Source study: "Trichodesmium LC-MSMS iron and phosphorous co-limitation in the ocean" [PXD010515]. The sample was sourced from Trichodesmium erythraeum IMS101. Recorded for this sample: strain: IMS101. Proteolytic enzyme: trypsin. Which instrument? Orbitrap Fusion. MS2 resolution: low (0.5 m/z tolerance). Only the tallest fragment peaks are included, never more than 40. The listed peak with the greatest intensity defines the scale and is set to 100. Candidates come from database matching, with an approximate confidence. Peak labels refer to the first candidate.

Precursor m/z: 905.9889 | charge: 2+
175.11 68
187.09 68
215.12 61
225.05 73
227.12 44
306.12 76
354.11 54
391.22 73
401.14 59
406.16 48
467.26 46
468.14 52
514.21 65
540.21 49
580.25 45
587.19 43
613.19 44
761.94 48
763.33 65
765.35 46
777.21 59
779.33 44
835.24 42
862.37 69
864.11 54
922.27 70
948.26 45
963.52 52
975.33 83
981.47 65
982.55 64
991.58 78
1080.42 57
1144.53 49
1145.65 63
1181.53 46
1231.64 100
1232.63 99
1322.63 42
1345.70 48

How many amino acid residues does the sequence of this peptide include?
Peptide length = 16 residues.

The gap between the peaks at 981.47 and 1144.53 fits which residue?
Gap of 163.06 observed, consistent with residue mass 163.06 for tyrosine (Y).

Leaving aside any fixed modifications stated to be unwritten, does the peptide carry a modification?
No, nothing to report.

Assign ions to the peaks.
| m/z | ion |
|---|---|
| 175.11 | y1 |
| 401.14 | y3 |
| 613.19 | y5 |
| 981.47 | y9 |
| 1144.53 | y10 |
| 1231.64 | y11 |
| 225.05 | b2 |
| 354.11 | b3 |
| 467.26 | b4 |
| 580.25 | b5 |

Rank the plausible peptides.
HSEILSYGPLTLVPER
How sure: confident

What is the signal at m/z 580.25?
m/z 580.25 is assigned as b5, that is, the first 5 residues (HSEIL), charge 1+.